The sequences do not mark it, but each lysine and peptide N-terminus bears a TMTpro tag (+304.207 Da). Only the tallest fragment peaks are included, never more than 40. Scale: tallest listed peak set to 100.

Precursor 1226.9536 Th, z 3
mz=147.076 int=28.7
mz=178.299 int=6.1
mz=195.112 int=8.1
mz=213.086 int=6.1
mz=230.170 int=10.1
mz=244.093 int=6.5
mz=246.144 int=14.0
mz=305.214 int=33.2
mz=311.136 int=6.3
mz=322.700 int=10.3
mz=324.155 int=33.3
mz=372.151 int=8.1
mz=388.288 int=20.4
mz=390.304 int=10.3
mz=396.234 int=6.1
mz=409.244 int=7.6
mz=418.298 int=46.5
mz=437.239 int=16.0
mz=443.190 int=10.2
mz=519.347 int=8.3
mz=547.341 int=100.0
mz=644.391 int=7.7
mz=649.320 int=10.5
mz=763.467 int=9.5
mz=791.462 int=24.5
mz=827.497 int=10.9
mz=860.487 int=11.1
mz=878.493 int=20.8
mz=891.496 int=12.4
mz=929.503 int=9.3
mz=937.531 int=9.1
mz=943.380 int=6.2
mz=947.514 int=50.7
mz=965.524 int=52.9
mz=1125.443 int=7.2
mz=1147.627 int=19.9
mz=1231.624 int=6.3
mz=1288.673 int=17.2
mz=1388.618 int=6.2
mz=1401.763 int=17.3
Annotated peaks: 147.08 = y1 +Q; 246.14 = y2 +V; 418.30 = b1 +I; 547.34 = b2 +E; 644.39 = b3 +P; 791.46 = b4 +F; 878.49 = b5 +S; 965.52 = b6 +S; 1288.67 = b9 +PPE; 1401.76 = b10 +L; 860.49 = b5-H2O; 947.51 = b6-H2O; 390.30 = a1; 519.35 = a2; 763.47 = a4; 937.53 = a6; 195.11 = PP internal; 213.09 = PD internal; 244.09 = QD internal; 324.16 = PPE internal; 372.15 = NEQ internal; 437.24 = PPEL internal; 443.19 = ANEQ internal; 649.32 = PPELPD internal; 891.50 = PDVM[Oxidation]K internal; 305.21 = whole tag
Peptide call: IEPFSSPPELPDVM[Oxidation]KPQDSGGSANEQAVQ 90%
Mods: oxidation on M14
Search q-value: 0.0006
Protein match: Elongin-B (Elob, P62869)
Residues: 90-118
Precursor neutral mass: 3677.839 Da

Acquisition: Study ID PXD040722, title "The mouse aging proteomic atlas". This one is from Mus musculus. Enzyme used for proteolysis: trypsin. These spectra were measured on Orbitrap Fusion Lumos.